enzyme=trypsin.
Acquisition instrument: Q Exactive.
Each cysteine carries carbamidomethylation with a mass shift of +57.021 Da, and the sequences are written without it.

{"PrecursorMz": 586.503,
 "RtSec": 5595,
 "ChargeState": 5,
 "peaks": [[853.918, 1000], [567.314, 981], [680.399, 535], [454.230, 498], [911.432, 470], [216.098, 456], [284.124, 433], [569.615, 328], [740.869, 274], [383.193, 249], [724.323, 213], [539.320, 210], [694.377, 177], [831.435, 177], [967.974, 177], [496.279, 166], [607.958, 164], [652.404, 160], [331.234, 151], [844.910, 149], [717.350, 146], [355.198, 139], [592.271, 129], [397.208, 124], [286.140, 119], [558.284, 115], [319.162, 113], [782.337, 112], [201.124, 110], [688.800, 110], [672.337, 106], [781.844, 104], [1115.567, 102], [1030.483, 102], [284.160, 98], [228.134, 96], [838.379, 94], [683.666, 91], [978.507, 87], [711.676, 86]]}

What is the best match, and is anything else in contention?
LPADVAIVTNIDPEHLDHFHTFDAIK
Confidence: 0.99

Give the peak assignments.
  201.124 internal VT
  216.098 internal TN
  228.134 internal NI
  284.124 internal PAD
  286.140 internal ADV
  331.234 y(3)
  383.193 internal PADV
  397.208 b(4)
  454.230 internal PADVA
  496.279 b(5)
  539.320 a(6)
  558.284 y(9)^2
  567.314 b(6)
  569.615 y(14)^3
  592.271 internal PEHLD
  607.958 y(15)^3
  652.404 a(7)
  672.337 y(11)^2
  680.399 b(7)
  683.666 y(17)^3
  694.377 y(6)
  717.350 y(18)^3
  740.869 y(12)^2
  831.435 y(7)
  844.910 y(14)-18^2
  853.918 y(14)^2
  911.432 y(15)^2
  967.974 y(16)^2
  978.507 y(8)
  1115.567 y(9)